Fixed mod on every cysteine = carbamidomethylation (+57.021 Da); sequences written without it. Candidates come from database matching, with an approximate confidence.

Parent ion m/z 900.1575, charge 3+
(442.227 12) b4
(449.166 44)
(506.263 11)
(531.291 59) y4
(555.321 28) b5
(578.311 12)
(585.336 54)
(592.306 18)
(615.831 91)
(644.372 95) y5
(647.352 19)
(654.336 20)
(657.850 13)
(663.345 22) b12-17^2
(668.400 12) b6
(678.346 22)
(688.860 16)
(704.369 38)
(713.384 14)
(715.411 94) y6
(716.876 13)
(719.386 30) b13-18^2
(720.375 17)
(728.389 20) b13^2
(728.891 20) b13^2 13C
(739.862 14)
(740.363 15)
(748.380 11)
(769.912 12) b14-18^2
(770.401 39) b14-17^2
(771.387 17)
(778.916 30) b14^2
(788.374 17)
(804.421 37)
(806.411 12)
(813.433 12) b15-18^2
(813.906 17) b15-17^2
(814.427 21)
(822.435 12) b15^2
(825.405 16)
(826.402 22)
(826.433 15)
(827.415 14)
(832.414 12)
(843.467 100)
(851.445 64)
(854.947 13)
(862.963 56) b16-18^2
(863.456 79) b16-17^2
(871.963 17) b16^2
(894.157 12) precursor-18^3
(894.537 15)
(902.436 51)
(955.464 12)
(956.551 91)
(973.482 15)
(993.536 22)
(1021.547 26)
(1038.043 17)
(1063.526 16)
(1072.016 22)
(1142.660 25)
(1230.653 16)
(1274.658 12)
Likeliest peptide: LAQEILKDENSTLTSVLKAIDQLR (probable)
PTMs: none | Chemical formula: C117H204N32O40 | Explained intensity: 37% | Bond coverage: 10 of 23 | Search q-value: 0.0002

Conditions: Biological source: Adineta vaga. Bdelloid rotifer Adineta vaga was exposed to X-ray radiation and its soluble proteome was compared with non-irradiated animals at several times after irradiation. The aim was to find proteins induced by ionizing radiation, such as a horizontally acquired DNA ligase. Experimental condition: material: whole animal soluble protein extract. Digestion was done with trypsin. MS/MS acquired on timsTOF Pro.